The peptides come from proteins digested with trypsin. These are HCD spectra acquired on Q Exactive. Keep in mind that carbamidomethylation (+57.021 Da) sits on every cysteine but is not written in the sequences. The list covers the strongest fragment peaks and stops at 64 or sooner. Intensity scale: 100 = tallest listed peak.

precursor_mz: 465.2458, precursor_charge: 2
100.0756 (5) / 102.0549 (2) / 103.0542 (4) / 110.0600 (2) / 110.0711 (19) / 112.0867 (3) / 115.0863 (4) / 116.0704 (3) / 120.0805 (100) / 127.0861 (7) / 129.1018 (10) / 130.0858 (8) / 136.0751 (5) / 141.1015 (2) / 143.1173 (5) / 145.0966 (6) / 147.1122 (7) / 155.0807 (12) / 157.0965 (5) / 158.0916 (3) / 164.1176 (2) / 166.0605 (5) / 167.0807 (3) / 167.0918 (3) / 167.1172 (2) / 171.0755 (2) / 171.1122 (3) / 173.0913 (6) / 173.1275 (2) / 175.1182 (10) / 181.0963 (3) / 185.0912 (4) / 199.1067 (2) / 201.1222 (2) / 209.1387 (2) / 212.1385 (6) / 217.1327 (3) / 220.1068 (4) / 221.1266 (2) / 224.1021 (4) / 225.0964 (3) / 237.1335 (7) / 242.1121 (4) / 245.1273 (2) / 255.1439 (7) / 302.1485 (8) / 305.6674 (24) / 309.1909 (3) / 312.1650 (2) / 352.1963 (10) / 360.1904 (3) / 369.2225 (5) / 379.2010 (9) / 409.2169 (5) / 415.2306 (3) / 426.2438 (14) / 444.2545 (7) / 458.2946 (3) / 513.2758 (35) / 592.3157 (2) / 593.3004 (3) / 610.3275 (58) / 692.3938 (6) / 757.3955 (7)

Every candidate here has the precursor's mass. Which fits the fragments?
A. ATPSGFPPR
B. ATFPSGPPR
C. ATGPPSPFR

B
Matches (b and y ions) = 5 for A, 9 for B and 4 for C.

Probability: 0.99
Assigned peaks: 175.1182 (y(1)) | 369.2225 (y(3)) | 426.2438 (y(4)) | 513.2758 (y(5)) | 610.3275 (y(6)) | 305.6674 (y(6)++) | 757.3955 (y(7)) | 379.2010 (y(7)++) | 173.0913 (b(2)) | 158.0916 (y(1)-NH3) | 255.1439 (y(2)-NH3) | 352.1963 (y(3)-NH3) | 409.2169 (y(4)-NH3) | 592.3157 (y(6)-H2O) | 593.3004 (y(6)-NH3) | 155.0807 (b(2)-H2O) | 302.1485 (b(3)-H2O) | 145.0966 (a(2)) | 157.0965 (internal PS-CO) | 167.0807 (internal PS-H2O) | 185.0912 (internal PS) | 217.1327 (internal FP-CO) | 224.1021 (internal PSG-H2O) | 242.1121 (internal PSG) | 245.1273 (internal FP) | 112.0867 (imm. R-NH3) | 120.0805 (imm. F)